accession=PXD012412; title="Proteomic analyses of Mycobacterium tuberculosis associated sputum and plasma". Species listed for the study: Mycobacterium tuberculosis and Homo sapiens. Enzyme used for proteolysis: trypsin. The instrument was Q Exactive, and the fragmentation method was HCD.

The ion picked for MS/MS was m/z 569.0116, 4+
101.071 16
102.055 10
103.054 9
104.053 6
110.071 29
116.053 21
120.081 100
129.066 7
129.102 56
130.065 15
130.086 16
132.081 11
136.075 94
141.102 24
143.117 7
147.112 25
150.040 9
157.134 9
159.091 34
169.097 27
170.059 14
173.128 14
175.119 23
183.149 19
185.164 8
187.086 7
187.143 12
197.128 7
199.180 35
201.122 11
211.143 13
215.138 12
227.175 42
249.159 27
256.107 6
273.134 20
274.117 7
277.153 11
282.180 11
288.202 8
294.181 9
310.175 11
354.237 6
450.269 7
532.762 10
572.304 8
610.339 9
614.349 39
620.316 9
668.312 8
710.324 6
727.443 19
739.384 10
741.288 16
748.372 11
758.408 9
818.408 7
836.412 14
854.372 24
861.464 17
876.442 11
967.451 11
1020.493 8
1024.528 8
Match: WQQGNIFSCSVM[+15.9949]HEALHNR (tentative)
Neutral mass: 2272.017 Da
What each peak is:
101.071 16 immonium Q
102.055 10 immonium E
103.054 9 none
104.053 6 immonium M
110.071 29 immonium H
116.053 21 none
120.081 100 immonium F
129.066 7 none
129.102 56 none
130.065 15 none
130.086 16 none
132.081 11 none
136.075 94 none
141.102 24 none
143.117 7 none
147.112 25 none
150.040 9 none
157.134 9 none
159.091 34 immonium W
169.097 27 none
170.059 14 none
173.128 14 none
175.119 23 y1
183.149 19 none
185.164 8 none
187.086 7 none
187.143 12 none
197.128 7 none
199.180 35 none
201.122 11 none
211.143 13 none
215.138 12 none
227.175 42 none
249.159 27 none
256.107 6 none
273.134 20 none
274.117 7 none
277.153 11 none
282.180 11 none
288.202 8 none
294.181 9 none
310.175 11 none
354.237 6 none
450.269 7 none
532.762 10 none
572.304 8 none
610.339 9 y5
614.349 39 none
620.316 9 none
668.312 8 none
710.324 6 b6-17
727.443 19 none
739.384 10 y6
741.288 16 none
748.372 11 none
758.408 9 none
818.408 7 none
836.412 14 none
854.372 24 none
861.464 17 none
876.442 11 y7
967.451 11 none
1020.493 8 none
1024.528 8 none